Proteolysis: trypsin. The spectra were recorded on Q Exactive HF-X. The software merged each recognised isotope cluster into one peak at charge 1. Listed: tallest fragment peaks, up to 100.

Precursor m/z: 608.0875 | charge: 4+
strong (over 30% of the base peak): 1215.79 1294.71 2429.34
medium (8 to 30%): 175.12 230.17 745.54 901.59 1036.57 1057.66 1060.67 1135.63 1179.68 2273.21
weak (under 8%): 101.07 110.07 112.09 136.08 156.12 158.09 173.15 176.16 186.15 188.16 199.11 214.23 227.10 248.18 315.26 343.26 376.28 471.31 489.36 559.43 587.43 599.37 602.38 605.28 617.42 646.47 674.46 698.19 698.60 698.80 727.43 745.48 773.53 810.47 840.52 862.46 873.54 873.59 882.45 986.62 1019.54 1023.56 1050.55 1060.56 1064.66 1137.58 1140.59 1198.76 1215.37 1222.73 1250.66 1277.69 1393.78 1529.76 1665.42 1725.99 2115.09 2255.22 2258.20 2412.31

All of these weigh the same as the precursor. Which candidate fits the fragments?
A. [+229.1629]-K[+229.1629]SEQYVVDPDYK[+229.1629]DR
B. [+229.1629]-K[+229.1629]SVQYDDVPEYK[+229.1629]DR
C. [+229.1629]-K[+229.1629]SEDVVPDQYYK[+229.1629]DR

The answer is B, [+229.1629]-K[+229.1629]SVQYDDVPEYK[+229.1629]DR.

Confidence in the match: 0.99
What each peak is: {"imm Q": 101.07, "imm R-17": 112.09, "imm Y": 136.08, "y1-17": 158.09, "y1": 175.12, "cleaved tag": 230.17, "a1": 559.43, "b1": 587.43, "a2": 646.47, "b2": 674.46, "a3": 745.54, "b3": 773.53, "y4": 810.47, "PEYK[+229.1629]D internal": 862.46, "a4": 873.59, "b4": 901.59, "y6-17": 1019.54, "y6": 1036.57, "b5": 1064.66, "y7": 1135.63, "b6": 1179.68, "y8": 1250.66, "b7-17": 1277.69, "b7": 1294.71, "b8": 1393.78, "b13": 2255.22, "precursor": 2429.34}